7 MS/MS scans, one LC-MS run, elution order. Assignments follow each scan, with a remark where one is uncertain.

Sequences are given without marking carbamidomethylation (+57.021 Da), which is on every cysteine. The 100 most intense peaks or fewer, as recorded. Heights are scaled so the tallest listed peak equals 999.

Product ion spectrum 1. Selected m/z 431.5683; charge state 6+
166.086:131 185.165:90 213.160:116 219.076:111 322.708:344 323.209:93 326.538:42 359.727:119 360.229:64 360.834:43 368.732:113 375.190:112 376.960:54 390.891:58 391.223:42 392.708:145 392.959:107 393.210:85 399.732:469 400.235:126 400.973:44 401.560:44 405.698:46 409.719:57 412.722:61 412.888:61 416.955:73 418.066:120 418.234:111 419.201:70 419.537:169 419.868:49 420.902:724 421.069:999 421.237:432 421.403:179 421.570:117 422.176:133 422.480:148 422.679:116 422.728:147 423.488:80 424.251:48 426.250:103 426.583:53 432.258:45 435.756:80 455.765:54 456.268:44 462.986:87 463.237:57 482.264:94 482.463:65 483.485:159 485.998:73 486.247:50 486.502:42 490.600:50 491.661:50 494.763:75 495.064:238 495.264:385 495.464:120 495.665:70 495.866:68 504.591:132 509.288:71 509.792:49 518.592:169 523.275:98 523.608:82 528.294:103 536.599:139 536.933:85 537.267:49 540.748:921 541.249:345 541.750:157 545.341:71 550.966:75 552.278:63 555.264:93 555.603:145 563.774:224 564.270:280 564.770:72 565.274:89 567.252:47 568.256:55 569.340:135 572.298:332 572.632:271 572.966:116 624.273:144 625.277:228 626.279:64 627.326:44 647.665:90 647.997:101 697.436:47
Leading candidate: SRKVKHIQGDRM(+15.99)DFPEVERKL
How sure: 0.90
Assigned peaks: 545.34 is y4, 322.71 is y5 2+ +V, 435.76 is y7 2+ +PE, 509.29 is y8 2+ +F, 536.60 is y13 3+, 368.73 is b6 2+, 326.54 is b8 3+ +IQ, 523.28 is b13 3+, 572.30 is b14 3+ +F, 647.67 is b16 3+ +PE, 359.73 is b6-H2O 2+, 420.90 is p-CH4SO 6+, 323.21 is y5 2+ 13C, 360.23 is b6-H2O 2+ 13C, 421.07 is p-CH4SO 6+ 13C, 421.24 is p-CH4SO 6+ 13C2, 421.40 is p-CH4SO 6+ 13C3, 509.79 is y8 2+ 13C, 523.61 is b13 3+ 13C, 536.93 is y13 3+ 13C, 537.27 is y13 3+ 13C2, 572.63 is b14 3+ 13C, 572.97 is b14 3+ 13C2, 648.00 is b16 3+ 13C

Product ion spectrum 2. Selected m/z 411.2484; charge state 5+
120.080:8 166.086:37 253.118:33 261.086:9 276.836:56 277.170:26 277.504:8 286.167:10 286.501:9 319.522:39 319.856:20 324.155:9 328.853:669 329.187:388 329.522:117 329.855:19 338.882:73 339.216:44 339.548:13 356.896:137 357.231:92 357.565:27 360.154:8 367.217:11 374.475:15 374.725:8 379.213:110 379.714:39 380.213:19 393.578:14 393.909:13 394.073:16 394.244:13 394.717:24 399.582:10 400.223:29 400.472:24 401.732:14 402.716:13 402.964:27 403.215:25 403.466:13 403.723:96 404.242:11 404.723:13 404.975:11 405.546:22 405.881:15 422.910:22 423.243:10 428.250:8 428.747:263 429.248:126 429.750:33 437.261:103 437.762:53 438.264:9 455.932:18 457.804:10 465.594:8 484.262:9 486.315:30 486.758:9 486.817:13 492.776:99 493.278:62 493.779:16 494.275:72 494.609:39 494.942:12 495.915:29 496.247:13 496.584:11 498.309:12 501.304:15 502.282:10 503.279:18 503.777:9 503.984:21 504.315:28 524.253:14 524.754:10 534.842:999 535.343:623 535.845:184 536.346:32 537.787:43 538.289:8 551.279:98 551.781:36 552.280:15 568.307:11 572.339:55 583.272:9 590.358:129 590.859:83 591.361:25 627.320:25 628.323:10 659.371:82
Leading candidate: TKNAKDVVQPGQKVTVKVL
How sure: 0.60
Assigned peaks: 457.80 is y8 2+, 486.32 is y9 2+ +G, 534.84 is y10 2+ +P, 356.90 is y10 3+, 399.58 is y11 3+ +Q, 379.21 is b7 2+, 428.75 is b8 2+ +V, 286.17 is b8 3+, 492.78 is b9 2+ +Q, 328.85 is b9 3+, 465.59 is b13 3+, 590.36 is y11-NH3 2+, 484.26 is b9-NH3 2+, 286.50 is b8 3+ 13C, 329.19 is b9 3+ 13C, 329.52 is b9 3+ 13C2, 329.86 is b9 3+ 13C3, 357.23 is y10 3+ 13C, 357.57 is y10 3+ 13C2, 379.71 is b7 2+ 13C, 380.21 is b7 2+ 13C2, 429.25 is b8 2+ 13C, 429.75 is b8 2+ 13C2, 486.82 is y9 2+ 13C, 493.28 is b9 2+ 13C, 493.78 is b9 2+ 13C2, 535.34 is y10 2+ 13C, 535.85 is y10 2+ 13C2, 536.35 is y10 2+ 13C3, 590.86 is y11-NH3 2+ 13C, 591.36 is y11-NH3 2+ 13C2

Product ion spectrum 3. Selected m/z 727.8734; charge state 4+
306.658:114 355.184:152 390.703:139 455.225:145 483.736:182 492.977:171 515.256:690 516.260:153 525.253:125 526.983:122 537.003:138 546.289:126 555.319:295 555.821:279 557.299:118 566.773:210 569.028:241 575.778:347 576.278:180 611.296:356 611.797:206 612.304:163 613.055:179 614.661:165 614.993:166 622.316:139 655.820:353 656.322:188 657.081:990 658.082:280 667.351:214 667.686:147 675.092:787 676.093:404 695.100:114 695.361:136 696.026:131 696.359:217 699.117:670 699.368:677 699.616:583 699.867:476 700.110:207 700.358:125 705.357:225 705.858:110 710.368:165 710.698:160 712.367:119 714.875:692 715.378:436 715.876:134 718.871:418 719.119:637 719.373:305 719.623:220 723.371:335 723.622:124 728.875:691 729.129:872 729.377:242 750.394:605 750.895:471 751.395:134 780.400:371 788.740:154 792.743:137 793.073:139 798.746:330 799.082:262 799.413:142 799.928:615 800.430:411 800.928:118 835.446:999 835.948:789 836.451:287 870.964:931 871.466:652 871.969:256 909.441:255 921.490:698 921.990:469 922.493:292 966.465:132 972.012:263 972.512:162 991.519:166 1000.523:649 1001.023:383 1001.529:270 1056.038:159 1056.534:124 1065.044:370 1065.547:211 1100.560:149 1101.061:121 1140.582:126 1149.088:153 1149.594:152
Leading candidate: DRATAPPAEGTTAAVAGKSLPERDREEL
How sure: 0.99
Assigned peaks: 546.29 is y4, 622.32 is y10 2+, 714.88 is y12 2+ +GK, 750.39 is y13 2+ +A, 799.93 is y14 2+ +V, 835.45 is y15 2+ +A, 557.30 is y15 3+, 870.96 is y16 2+ +A, 921.49 is y17 2+ +T, 614.66 is y17 3+, 972.01 is y18 2+ +T, 1000.52 is y19 2+ +G, 667.35 is y19 3+, 1065.04 is y20 2+ +E, 710.37 is y20 3+, 1100.56 is y21 2+ +A, 1149.09 is y22 2+ +P, 798.75 is y23 3+ +P, 699.12 is y27 4+, 515.26 is b5, 306.66 is b6 2+ +P, 355.18 is b7 2+ +P, 780.40 is b8 +A, 390.70 is b8 2+, 909.44 is b9 +E, 455.23 is b9 2+, 966.47 is b10 +G, 483.74 is b10 2+, 655.82 is b14 2+, 705.36 is b15 2+ +V, 991.52 is y19-H2O 2+, 1056.04 is y20-H2O 2+, 1140.58 is y22-NH3 2+, 525.25 is b11-H2O 2+, 575.78 is b12-H2O 2+, 611.30 is b13-H2O 2+, 723.37 is p-H2O 4+, 723.62 is p-NH3 4+, 516.26 is b5 13C, 576.28 is b12-H2O 2+ 13C, 611.80 is b13-H2O 2+ 13C, 612.30 is b13-H2O 2+ 13C2, 614.99 is y17 3+ 13C, 656.32 is b14 2+ 13C, 667.69 is y19 3+ 13C, 699.37 is y27 4+ 13C, 699.62 is y27 4+ 13C2, 699.87 is y27 4+ 13C3, 705.86 is b15 2+ 13C, 710.70 is y20 3+ 13C, 715.38 is y12 2+ 13C, 715.88 is y12 2+ 13C2, 750.90 is y13 2+ 13C, 751.40 is y13 2+ 13C2, 799.08 is y23 3+ 13C, 799.41 is y23 3+ 13C2, 800.43 is y14 2+ 13C, 800.93 is y14 2+ 13C2, 835.95 is y15 2+ 13C, 836.45 is y15 2+ 13C2, 871.47 is y16 2+ 13C, 871.97 is y16 2+ 13C2, 921.99 is y17 2+ 13C, 922.49 is y17 2+ 13C2, 972.51 is y18 2+ 13C, 1001.02 is y19 2+ 13C, 1001.53 is y19 2+ 13C2, 1056.53 is y20-H2O 2+ 13C, 1065.55 is y20 2+ 13C, 1101.06 is y21 2+ 13C, 1149.59 is y22 2+ 13C

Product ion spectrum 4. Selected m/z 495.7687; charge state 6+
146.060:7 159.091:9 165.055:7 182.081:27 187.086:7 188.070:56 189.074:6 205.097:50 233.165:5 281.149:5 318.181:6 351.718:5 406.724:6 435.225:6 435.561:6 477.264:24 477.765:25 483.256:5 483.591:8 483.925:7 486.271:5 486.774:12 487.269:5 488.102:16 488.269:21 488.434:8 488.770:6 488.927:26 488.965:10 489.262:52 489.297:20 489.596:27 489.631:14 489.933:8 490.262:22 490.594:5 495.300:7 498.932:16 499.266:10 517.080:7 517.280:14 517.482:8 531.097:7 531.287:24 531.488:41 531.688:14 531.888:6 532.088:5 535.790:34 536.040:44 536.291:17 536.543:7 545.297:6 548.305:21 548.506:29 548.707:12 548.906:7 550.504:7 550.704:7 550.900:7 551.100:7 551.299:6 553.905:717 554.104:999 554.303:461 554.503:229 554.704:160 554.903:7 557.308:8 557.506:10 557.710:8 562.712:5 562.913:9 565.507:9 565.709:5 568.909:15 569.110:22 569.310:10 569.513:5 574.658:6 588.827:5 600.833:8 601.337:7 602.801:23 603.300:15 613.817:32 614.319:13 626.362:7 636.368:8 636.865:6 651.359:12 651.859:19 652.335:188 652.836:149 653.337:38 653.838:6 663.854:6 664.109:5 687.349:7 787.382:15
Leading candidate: DNRTRKTNPKAPDFVRKDDRAVALW
How sure: 0.60
Assigned peaks: 205.10 is y1 +W, 318.18 is y2 +L, 498.93 is b13 3+, 187.09 is y1-H2O, 406.72 is y7-H2O 2+, 159.09 is W immonium, 499.27 is b13 3+ 13C

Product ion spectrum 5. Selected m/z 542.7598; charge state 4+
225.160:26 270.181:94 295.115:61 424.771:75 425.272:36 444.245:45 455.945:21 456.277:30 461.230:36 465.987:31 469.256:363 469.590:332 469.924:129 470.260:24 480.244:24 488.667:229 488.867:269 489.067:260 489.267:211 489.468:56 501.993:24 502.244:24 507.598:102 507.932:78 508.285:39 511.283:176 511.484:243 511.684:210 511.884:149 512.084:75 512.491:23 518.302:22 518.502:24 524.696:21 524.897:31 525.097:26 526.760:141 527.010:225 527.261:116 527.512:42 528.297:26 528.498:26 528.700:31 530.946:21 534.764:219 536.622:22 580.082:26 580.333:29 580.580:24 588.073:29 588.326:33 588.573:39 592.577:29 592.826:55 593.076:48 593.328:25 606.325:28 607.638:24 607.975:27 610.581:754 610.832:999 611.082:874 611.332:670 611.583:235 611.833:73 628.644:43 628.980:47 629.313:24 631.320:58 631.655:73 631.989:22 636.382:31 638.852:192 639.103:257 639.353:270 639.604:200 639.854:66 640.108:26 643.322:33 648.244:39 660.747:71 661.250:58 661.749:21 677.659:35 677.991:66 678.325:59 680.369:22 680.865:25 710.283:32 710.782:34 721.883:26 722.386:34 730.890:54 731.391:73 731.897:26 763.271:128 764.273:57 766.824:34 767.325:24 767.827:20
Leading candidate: HM(+15.99)TFDDGRGDGDVLKVARY
How sure: 0.90
Assigned peaks: 508.29 is y4, 636.38 is y5 +K, 424.77 is y7 2+ +VL, 469.26 is y13 3+, 507.60 is y14 3+ +D, 628.64 is y17 3+ +TFD, 677.66 is y18 3+ +M(+15.99), 648.24 is b5, 763.27 is b6 +D, 660.75 is b12 2+, 710.28 is b13 2+ +V, 766.82 is b14 2+ +L, 526.76 is p-CH4SO 4+, 425.27 is y7 2+ 13C, 469.59 is y13 3+ 13C, 469.92 is y13 3+ 13C2, 470.26 is y13 3+ 13C3, 507.93 is y14 3+ 13C, 527.01 is p-CH4SO 4+ 13C, 527.26 is p-CH4SO 4+ 13C2, 527.51 is p-CH4SO 4+ 13C3, 628.98 is y17 3+ 13C, 629.31 is y17 3+ 13C2, 661.25 is b12 2+ 13C, 661.75 is b12 2+ 13C2, 677.99 is y18 3+ 13C, 678.33 is y18 3+ 13C2, 710.78 is b13 2+ 13C, 764.27 is b6 13C, 767.33 is b14 2+ 13C, 767.83 is b14 2+ 13C2

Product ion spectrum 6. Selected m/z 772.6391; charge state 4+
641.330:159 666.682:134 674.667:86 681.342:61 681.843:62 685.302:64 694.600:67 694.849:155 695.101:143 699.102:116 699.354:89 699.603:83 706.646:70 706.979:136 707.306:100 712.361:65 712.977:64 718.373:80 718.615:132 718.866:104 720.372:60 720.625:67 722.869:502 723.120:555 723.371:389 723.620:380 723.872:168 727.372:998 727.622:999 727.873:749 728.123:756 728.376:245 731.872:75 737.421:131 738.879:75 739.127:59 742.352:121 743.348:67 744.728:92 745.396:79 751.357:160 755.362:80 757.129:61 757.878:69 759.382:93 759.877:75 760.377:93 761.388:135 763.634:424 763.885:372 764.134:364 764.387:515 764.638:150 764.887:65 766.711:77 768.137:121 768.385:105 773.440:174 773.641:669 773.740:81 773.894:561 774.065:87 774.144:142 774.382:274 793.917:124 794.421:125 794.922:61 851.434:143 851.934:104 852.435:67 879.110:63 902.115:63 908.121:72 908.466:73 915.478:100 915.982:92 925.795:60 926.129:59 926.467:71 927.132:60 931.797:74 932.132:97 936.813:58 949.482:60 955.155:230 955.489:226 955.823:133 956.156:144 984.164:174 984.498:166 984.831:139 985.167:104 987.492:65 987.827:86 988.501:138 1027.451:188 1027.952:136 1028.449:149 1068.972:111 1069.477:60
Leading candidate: HSTKSGEETTSLKDYVTRMKEGQKAIY
How sure: 0.99
Assigned peaks: 793.92 is y13 2+, 851.43 is y14 2+ +D, 915.48 is y15 2+ +K, 744.73 is y19 3+, 955.16 is y25 3+, 984.16 is y26 3+ +S, 751.36 is b14 2+, 908.12 is b24 3+, 931.80 is b25 3+ +A, 742.35 is b14-H2O 2+, 768.14 is p-H2O 4+, 768.39 is p-NH3 4+, 794.42 is y13 2+ 13C, 794.92 is y13 2+ 13C2, 851.93 is y14 2+ 13C, 852.44 is y14 2+ 13C2, 915.98 is y15 2+ 13C, 932.13 is b25 3+ 13C, 955.49 is y25 3+ 13C, 955.82 is y25 3+ 13C2, 956.16 is y25 3+ 13C3, 984.50 is y26 3+ 13C, 984.83 is y26 3+ 13C2, 985.17 is y26 3+ 13C3

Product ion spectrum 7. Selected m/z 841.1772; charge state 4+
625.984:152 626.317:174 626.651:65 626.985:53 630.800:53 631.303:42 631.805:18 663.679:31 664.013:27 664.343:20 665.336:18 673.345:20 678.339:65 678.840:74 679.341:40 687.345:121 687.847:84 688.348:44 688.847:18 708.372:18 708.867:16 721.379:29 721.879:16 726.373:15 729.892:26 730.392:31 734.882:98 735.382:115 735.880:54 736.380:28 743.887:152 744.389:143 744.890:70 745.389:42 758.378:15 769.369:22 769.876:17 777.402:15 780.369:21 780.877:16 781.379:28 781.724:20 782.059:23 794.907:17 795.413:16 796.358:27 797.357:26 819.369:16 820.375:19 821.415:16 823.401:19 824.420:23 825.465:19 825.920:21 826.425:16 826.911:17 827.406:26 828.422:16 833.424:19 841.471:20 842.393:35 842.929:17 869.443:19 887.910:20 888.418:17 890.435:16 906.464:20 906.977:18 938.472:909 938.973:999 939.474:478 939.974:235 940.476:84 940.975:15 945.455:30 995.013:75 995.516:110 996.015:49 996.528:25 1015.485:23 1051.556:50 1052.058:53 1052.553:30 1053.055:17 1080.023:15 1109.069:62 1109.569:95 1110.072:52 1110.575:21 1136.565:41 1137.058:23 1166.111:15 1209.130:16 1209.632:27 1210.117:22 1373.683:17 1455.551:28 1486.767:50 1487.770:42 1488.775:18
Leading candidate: GSCVSRNIASLDLLPQLM(+15.99)EGDASVEPKRRF
How sure: 0.90
Assigned peaks: 769.37 is y13 2+, 825.92 is y14 2+ +L, 938.47 is y16 2+ +PQ, 625.98 is y16 3+, 995.01 is y17 2+ +L, 663.68 is y17 3+, 1051.56 is y18 2+ +L, 1109.07 is y19 2+ +D, 1209.13 is y21 2+ +SL, 945.46 is b9, 630.80 is b12 2+ +SLD, 1373.68 is b13 +L, 687.35 is b13 2+, 1486.77 is b14 +L, 743.89 is b14 2+, 678.34 is b13-H2O 2+, 734.88 is b14-H2O 2+, 626.32 is y16 3+ 13C, 626.65 is y16 3+ 13C2, 626.99 is y16 3+ 13C3, 631.30 is b12 2+ 13C, 631.81 is b12 2+ 13C2, 664.01 is y17 3+ 13C, 664.34 is y17 3+ 13C2, 678.84 is b13-H2O 2+ 13C, 679.34 is b13-H2O 2+ 13C2, 687.85 is b13 2+ 13C, 688.35 is b13 2+ 13C2, 688.85 is b13 2+ 13C3, 735.38 is b14-H2O 2+ 13C, 735.88 is b14-H2O 2+ 13C2, 736.38 is b14-H2O 2+ 13C3, 744.39 is b14 2+ 13C, 744.89 is b14 2+ 13C2, 745.39 is b14 2+ 13C3, 769.88 is y13 2+ 13C, 826.43 is y14 2+ 13C, 938.97 is y16 2+ 13C, 939.47 is y16 2+ 13C2, 939.97 is y16 2+ 13C3, 995.52 is y17 2+ 13C, 996.02 is y17 2+ 13C2, 1052.06 is y18 2+ 13C, 1052.55 is y18 2+ 13C2, 1053.06 is y18 2+ 13C3, 1109.57 is y19 2+ 13C, 1110.07 is y19 2+ 13C2, 1110.58 is y19 2+ 13C3, 1209.63 is y21 2+ 13C, 1487.77 is b14 13C, 1488.78 is b14 13C2

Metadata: In terms of species, the sample is from Chlamydomonas reinhardtii. Co-fractionation and crosslinking mass spectrometry to discover conserved protein complexes in Chlamydomonas reinhardtii. A native cell extract was separated by size exclusion chromatography. Each fraction was crosslinked with DSSO and digested with trypsin or chymotrypsin, and each digest was run twice. Recorded for this sample: run type: fraction series; strain: UTEX 90; material: whole-cell native extract; treatment: DSSO crosslinking (0.5 mM, 1 hour); extract: size exclusion chromatography fraction of native extract; fraction: SEC fraction 19. The protein sample was treated with chymotrypsin for digestion. Acquisition details: instrument Orbitrap Fusion Lumos, fragmentation CID.